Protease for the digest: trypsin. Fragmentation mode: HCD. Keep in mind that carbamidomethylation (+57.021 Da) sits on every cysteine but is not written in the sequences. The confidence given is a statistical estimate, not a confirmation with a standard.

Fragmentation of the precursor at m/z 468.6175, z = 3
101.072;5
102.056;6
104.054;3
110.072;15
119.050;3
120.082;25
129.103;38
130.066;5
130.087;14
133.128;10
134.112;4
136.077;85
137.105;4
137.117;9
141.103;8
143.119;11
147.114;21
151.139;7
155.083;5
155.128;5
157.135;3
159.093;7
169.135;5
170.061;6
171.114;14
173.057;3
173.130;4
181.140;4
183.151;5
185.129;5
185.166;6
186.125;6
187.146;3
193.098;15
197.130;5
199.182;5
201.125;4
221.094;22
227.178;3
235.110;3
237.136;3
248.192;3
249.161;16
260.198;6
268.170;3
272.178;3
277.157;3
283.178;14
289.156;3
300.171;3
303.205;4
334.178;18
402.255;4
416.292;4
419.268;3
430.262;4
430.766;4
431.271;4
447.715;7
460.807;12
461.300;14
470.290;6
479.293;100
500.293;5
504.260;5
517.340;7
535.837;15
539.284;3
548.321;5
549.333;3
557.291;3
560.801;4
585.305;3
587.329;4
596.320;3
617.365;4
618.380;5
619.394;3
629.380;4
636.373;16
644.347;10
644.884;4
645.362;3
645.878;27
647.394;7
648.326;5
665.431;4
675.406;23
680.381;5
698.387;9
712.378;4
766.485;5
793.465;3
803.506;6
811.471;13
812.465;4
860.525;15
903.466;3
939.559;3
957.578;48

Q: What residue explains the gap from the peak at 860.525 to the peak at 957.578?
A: The distance between the peaks is 97.053, which fits the residue mass of proline (P), 97.053.

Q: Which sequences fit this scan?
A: LGYLPGKGTGSLLK
Reliability: 99%
Lower-ranked matches: -

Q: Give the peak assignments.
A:
- y1-H2O+, 129.103
- y1-NH3+, 130.087
- imm(Y), 136.077
- a2+, 143.119
- y1+, 147.114
- internal PG, 155.083
- b2+, 171.114
- internal SL-CO, 173.130
- internal GK, 186.125
- y3++, 187.146
- internal GY-CO, 193.098
- internal LL-CO, 199.182
- internal SL, 201.125
- internal GY, 221.094
- internal LL, 227.178
- internal YL-CO, 249.161
- y2+, 260.198
- internal LPG, 268.170
- internal YL, 277.157
- internal PGK, 283.178
- b3+, 334.178
- y8++, 402.255
- y9++, 430.766
- y10-H2O++, 470.290
- y10++, 479.293
- y5+, 517.340
- y11++, 535.837
- y12++, 617.365
- y6+, 618.380
- y13++, 645.878
- y7+, 675.406
- y8+, 803.506
- y9+, 860.525
- y10-H2O+, 939.559
- y10+, 957.578

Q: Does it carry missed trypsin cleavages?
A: 1 missed, following K7.

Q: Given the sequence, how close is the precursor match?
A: The mass error is +8.7 ppm, as the calculated m/z is 468.6134.

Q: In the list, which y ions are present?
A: y1, y2, y3, y5, y6, y7, y8, y9, y10, y11, y12 and y13.

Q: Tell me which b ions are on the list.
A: b2 and b3.